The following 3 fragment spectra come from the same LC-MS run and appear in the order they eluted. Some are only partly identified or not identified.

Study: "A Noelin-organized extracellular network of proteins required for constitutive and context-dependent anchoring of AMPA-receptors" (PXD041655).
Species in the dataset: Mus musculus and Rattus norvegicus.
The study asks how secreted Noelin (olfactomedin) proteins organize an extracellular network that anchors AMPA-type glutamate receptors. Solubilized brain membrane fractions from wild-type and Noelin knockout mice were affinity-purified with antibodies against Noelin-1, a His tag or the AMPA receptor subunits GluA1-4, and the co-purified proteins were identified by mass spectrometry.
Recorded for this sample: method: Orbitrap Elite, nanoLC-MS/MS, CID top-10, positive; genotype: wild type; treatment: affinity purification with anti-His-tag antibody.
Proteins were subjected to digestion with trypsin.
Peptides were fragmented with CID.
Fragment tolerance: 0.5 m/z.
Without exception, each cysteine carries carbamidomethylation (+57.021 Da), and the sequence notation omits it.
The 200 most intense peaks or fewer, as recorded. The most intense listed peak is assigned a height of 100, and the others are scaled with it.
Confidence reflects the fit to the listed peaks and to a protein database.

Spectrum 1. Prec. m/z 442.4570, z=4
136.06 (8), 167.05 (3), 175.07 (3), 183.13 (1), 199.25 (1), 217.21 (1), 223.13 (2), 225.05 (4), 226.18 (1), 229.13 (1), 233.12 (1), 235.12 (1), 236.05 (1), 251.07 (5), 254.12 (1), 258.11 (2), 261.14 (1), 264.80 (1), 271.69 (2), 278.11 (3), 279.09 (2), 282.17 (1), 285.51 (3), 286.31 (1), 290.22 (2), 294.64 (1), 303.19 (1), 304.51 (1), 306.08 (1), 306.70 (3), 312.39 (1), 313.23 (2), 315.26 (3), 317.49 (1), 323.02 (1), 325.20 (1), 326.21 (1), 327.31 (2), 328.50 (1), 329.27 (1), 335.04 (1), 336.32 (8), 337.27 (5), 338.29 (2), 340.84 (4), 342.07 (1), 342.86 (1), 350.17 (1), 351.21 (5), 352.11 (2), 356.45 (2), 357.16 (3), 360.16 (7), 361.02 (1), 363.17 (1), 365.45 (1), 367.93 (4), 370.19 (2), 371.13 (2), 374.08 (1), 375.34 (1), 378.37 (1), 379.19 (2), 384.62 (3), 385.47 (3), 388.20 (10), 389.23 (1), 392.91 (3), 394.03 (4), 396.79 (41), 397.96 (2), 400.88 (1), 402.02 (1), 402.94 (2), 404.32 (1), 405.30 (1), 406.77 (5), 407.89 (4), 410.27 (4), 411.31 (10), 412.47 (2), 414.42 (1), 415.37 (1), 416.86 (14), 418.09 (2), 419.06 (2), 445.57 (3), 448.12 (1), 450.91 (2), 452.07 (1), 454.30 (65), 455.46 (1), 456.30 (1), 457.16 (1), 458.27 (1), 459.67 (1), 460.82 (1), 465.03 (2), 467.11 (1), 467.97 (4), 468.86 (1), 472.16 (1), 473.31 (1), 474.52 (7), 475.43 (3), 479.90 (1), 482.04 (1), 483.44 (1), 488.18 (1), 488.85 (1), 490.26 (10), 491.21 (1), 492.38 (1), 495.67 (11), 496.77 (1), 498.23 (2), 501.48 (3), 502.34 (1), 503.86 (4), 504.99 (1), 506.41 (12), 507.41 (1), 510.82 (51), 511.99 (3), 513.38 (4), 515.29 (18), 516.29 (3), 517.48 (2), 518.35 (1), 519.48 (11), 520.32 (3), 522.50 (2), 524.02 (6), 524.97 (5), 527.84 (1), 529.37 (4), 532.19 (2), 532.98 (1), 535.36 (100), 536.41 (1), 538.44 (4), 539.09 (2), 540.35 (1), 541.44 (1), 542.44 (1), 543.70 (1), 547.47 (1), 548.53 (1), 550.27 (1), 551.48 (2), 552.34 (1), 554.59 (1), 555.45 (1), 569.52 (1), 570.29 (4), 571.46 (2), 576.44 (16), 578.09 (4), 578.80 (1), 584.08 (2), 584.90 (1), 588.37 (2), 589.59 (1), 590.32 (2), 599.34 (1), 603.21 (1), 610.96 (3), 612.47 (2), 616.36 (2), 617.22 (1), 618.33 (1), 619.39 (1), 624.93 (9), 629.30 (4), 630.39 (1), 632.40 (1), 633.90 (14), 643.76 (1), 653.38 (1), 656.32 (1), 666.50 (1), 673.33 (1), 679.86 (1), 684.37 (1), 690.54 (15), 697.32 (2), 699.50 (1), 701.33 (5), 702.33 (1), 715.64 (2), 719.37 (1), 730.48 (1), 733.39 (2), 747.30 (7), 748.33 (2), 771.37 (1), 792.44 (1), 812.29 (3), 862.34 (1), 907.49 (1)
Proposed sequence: YSHIS[Formyl]MLDYNPKDR (prob. 70%)
Annotation: y1 (175.07) | y4 (515.29) | y5 (629.30) | y6++ (396.79) | y7++ (454.30) | y8++ (510.82) | y9++ (576.44) | y10++ (633.90) | y11++ (690.54) | y12+++ (506.41) | y13+++ (535.36) | b2 (251.07) | b3 (388.20) | b5 (616.36) | b6 (747.30) | y10-H2O++ (624.93) | a3 (360.16) | b3 M+1 (389.23) | y4 M+1 (516.29) | b5 M+1 (617.22) | y5 M+1 (630.39) | b6 M+1 (748.33)

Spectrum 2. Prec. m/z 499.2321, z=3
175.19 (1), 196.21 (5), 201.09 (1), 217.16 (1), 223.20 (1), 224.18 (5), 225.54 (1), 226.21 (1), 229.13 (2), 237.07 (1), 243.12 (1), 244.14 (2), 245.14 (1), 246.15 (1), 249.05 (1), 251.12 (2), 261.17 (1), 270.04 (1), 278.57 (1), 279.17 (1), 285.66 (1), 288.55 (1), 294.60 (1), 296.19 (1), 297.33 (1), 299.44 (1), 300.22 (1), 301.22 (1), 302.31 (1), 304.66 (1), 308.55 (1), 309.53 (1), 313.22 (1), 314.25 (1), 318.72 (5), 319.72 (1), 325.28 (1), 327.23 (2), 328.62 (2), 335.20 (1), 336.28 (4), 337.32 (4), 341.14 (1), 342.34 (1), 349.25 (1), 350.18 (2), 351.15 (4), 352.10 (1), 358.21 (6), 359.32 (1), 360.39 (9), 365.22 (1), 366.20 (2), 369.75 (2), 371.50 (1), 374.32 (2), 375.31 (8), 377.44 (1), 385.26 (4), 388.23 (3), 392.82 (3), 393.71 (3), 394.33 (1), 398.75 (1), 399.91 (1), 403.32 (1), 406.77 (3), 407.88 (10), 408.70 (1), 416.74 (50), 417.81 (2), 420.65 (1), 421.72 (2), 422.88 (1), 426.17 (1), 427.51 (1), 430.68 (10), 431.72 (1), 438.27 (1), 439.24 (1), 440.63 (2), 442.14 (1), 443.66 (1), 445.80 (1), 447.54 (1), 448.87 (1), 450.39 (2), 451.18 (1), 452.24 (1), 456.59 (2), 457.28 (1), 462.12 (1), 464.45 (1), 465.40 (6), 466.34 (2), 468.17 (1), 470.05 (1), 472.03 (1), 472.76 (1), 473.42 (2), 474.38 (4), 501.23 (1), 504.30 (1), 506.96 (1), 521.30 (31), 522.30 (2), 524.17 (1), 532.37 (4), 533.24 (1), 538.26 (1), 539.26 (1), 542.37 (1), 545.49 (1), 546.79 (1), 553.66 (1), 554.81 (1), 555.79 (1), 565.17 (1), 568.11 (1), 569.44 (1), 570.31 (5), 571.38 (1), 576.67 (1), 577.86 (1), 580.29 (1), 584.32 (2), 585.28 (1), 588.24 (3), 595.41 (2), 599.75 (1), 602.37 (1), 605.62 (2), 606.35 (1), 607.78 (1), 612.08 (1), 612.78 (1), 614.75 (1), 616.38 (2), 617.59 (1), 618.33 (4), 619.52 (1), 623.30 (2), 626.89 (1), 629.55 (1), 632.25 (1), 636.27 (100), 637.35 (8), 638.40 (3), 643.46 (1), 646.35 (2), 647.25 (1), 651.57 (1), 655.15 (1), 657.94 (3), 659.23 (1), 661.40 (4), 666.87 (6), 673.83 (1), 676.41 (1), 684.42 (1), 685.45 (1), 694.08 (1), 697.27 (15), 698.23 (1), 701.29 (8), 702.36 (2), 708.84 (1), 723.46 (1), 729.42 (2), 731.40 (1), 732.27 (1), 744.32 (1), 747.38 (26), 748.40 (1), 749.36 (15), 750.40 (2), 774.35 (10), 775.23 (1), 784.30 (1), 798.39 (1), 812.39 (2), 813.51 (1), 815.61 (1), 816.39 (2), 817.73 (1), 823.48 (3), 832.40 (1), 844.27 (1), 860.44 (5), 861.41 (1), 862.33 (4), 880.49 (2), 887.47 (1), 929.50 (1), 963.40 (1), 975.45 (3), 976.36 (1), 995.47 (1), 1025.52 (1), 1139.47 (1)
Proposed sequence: YSHIS[Formyl]MLDYNPK (prob. 85%)
Annotation: y2 (244.14) | y3 (358.21) | y4 (521.30) | y5 (636.27) | y5++ (318.72) | y6 (749.36) | y6++ (375.31) | y10++ (623.30) | b3 (388.23) | b6 (747.38) | b6++ (374.32) | b7 (860.44) | b7++ (430.68) | b8 (975.45) | b7-H2O++ (421.72) | a5 (588.24) | y3 M+1 (359.32) | y4 M+1 (522.30) | y5 M+1 (637.35) | b6 M+1 (748.40) | y6 M+1 (750.40) | b7 M+1 (861.41) | b8 M+1 (976.36)

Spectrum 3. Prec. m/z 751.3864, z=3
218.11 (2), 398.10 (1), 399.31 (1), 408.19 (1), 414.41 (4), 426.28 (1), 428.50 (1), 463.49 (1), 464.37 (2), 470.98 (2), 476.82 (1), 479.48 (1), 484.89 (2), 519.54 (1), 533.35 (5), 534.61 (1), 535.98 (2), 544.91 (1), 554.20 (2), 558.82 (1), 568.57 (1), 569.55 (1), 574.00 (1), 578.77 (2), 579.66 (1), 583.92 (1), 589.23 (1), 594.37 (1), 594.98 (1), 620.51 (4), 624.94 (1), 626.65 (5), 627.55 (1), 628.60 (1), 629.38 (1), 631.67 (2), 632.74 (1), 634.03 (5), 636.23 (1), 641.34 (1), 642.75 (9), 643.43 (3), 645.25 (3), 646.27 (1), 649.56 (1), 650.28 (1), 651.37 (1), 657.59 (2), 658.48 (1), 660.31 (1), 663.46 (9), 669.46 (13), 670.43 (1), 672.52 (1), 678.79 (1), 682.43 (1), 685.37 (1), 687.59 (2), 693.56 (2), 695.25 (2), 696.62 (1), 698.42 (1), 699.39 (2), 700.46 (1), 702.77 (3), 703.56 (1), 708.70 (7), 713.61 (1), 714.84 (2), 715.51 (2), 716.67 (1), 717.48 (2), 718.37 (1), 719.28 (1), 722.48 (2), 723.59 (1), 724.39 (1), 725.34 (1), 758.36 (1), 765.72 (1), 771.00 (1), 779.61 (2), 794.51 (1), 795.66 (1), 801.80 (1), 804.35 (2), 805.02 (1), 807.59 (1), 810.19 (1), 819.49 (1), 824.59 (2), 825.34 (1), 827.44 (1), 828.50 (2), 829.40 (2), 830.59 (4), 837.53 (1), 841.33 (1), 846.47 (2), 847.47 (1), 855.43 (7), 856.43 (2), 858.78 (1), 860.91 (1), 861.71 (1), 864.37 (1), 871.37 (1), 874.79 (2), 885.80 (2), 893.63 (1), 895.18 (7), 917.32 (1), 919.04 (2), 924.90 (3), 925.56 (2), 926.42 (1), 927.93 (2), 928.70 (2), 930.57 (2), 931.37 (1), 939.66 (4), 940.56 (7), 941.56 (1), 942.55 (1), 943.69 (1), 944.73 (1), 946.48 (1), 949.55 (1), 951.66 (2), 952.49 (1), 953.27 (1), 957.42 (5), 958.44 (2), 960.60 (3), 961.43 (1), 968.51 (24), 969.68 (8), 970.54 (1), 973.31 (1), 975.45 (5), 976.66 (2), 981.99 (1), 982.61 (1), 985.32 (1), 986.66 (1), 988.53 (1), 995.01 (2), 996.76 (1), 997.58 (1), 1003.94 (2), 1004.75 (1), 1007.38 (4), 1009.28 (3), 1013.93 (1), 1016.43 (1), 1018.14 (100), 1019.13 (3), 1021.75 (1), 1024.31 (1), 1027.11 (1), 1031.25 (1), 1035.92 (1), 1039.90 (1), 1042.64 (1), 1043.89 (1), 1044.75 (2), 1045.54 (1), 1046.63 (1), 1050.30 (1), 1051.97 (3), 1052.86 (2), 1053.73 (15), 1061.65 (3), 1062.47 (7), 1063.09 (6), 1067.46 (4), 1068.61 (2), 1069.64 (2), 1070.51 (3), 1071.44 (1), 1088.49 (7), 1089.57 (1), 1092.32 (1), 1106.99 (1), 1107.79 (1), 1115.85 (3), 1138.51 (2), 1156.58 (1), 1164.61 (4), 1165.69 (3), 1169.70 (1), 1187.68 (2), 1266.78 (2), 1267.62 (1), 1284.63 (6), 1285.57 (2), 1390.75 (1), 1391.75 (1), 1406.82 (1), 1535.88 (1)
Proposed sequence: MDELRPLIPVLEEYKADAK + a sodium ion in place of a proton (+21.982 Da) (site open) (prob. 90%)
Annotation: y2 (218.11) | y7 (846.47) | y8 (975.45) | y9 (1088.49) | y11 (1284.63) | y11++ (642.75) | y17+++ (669.46) | b5 (645.25) | b7 (855.43) | b8 (968.51) | b8++ (484.89) | b9++ (533.35) | b10 (1164.61) | b13++ (779.61) | b15++ (924.90) | b16++ (960.60) | b17++ (1018.14) | b18++ (1053.73) | y8-H2O (957.42) | y9-H2O (1070.51) | y17-H2O+++ (663.46) | a8 (940.56) | b5 M+1 (646.27) | y7 M+1 (847.47) | b7 M+1 (856.43) | b8 M+1 (969.68) | y9-H2O M+1 (1071.44) | y9 M+1 (1089.57) | b10 M+1 (1165.69) | y11 M+1 (1285.57)